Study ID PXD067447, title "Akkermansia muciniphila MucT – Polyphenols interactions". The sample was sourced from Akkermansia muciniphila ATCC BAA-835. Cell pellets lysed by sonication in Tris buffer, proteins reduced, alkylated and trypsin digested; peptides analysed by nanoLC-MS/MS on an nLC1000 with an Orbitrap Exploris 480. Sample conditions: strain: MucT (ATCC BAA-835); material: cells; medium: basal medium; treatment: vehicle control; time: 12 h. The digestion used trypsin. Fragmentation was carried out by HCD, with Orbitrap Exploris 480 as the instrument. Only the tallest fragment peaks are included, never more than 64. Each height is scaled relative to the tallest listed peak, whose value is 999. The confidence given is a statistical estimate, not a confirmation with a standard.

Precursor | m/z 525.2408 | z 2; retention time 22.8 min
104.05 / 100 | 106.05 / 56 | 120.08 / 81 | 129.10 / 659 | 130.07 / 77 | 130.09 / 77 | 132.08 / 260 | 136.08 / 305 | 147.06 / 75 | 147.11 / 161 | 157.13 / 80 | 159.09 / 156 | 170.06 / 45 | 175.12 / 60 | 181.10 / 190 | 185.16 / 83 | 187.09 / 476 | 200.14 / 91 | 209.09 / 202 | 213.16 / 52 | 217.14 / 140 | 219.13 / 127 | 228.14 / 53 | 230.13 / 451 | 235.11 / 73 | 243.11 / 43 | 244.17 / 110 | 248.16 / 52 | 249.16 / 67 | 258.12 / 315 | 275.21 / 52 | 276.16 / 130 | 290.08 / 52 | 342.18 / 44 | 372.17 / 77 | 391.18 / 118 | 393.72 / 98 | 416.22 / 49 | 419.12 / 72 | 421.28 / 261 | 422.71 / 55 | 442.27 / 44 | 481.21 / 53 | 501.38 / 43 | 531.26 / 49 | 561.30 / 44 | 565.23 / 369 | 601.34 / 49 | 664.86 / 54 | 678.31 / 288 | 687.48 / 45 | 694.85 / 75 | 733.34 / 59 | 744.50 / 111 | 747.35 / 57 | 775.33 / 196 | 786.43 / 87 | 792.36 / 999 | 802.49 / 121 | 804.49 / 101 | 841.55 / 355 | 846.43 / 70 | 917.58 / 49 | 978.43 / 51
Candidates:
1) AWNLC(+71.04)DEK - fairly confident
Error: +2.2 ppm
Bond coverage: 7 of 7
Source protein: Uncharacterized protein (Amuc_1473, B2UL22)
Position in protein: 329-336
Organism: Akkermansia muciniphila
Observed mass: 1048.467 Da
Stretches of unproven order: none
Peak assignments: y_1 (147.11), y_2 (276.16), y_3 (391.18), y_4 (565.23), y_5 (678.31), y_6 (792.36), y_7 (978.43), b_2 (258.12), b_3 (372.17), y_1-H2O (129.10), y_1-NH3 (130.09), y_6-NH3 (775.33), y_7-NH3^2 (481.21), a_2 (230.13), int C(+71.04)DE (419.12), immonium W (159.09)